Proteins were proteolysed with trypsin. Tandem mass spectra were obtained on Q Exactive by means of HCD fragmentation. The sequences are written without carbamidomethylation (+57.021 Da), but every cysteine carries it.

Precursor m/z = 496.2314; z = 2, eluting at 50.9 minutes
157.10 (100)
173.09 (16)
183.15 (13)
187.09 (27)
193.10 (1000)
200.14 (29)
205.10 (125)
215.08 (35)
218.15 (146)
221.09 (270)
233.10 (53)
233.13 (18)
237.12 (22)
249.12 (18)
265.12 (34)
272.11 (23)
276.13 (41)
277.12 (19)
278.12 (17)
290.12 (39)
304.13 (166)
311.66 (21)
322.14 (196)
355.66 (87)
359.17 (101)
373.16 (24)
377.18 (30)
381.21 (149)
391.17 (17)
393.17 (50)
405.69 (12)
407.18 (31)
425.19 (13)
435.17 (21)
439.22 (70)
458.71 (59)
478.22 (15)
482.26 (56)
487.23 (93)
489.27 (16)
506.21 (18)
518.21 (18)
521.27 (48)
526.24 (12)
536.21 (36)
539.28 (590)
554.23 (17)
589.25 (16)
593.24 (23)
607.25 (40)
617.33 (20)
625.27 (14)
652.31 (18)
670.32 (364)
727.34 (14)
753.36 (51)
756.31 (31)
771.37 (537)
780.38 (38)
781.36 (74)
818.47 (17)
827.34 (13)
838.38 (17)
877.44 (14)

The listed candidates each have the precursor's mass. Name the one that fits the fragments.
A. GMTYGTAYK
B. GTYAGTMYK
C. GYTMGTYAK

Result: C, GYTMGTYAK.

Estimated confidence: 99%
Peak annotations: 218.15 -> y2, 381.21 -> y3, 482.26 -> y4, 539.28 -> y5, 670.32 -> y6, 771.37 -> y7, 221.09 -> b2, 322.14 -> b3, 200.14 -> y2-18, 521.27 -> y5-18, 652.31 -> y6-18, 753.36 -> y7-18, 377.18 -> y7-18^2, 458.71 -> y8-18^2, 304.13 -> b3-18, 435.17 -> b4-18, 593.24 -> b6-18, 827.34 -> b8-18, 193.10 -> a2, 487.23 -> p-18^2, 205.10 -> int. TM-28, 215.08 -> int. TM-18, 233.10 -> int. TM, 237.12 -> int. YT-28, 265.12 -> int. YT, 272.11 -> int. TMG-18, 290.12 -> int. TMG, 393.17 -> int. GTYA